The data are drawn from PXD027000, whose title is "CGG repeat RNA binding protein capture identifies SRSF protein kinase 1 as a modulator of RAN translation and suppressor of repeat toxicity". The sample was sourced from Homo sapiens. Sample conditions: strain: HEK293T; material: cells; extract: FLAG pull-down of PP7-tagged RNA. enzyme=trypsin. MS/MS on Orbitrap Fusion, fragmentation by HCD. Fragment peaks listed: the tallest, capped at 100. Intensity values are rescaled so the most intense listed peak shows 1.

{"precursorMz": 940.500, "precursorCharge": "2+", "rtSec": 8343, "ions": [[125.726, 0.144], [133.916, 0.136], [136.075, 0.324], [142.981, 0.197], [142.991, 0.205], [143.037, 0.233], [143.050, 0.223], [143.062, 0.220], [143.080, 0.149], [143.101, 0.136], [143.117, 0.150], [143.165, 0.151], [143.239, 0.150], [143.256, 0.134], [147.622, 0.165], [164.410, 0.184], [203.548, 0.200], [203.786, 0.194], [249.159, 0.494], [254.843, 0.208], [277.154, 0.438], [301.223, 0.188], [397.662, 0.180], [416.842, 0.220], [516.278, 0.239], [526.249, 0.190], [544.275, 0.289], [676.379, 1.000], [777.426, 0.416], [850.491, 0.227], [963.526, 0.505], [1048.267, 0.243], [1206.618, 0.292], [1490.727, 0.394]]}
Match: LYIGNLNESVTPADLEK[Label:2H(4)] (probable, 90%)
Modifications: a SILAC label on K17
Chemical formula: C83H130[2H]4N20O29
Monoisotopic mass: 1878.9877 Da
Explained intensity: 45%
Backbone bonds with an ion: 5 of 16
Protein match: Insulin-like growth factor 2 mRNA-binding protein 1 (IGF2BP1, Q9NZI8)
Protein positions: 4-20
Observed mass: 1878.985 Da
Matched peaks:
136.075 → imm Y
249.159 → a2
277.154 → b2
526.249 → internal PADLE
544.275 → b5-NH3
676.379 → y6
777.426 → y7
963.526 → y9
1206.618 → y11